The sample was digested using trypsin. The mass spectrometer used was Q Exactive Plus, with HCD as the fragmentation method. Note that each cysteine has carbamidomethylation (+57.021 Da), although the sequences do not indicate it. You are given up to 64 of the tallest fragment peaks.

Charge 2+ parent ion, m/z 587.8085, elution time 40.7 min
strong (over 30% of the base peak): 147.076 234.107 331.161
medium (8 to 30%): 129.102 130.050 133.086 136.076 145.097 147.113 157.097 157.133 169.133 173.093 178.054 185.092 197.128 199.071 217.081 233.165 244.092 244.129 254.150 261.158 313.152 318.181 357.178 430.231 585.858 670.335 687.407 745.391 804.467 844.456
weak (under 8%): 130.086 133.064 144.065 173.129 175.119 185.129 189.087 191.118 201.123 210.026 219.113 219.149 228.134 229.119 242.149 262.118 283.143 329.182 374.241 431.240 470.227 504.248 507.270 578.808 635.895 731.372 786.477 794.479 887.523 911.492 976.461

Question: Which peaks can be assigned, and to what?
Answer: y1 +Q (147.076), y2 +S (234.107), y3 +P (331.161), y4 +V (430.231), b2 +FI (261.158), b3 +G (318.181), b5 +AD (504.248), b7 +LQ (745.391), b8 +V (844.456), y1-NH3 (130.050), y2-NH3 (217.081), y3-H2O (313.152), a2 (233.165), prec-H2O 2+ (578.808), internal-PS-CO (157.097), internal-VP-CO (169.133), internal-PS (185.092), internal-VP (197.128), internal-DL-CO (201.123), internal-QV (228.134), internal-DL (229.119), internal-LQ (242.149), internal-GAD (244.092), internal-DLQ (357.178)

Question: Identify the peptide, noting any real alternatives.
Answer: FIGADLQVPSQ
Estimated confidence: very high, 99%

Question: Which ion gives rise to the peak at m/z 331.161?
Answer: The ion y3 accounts for m/z 331.161: the last 3 residues (PSQ), charge 1+.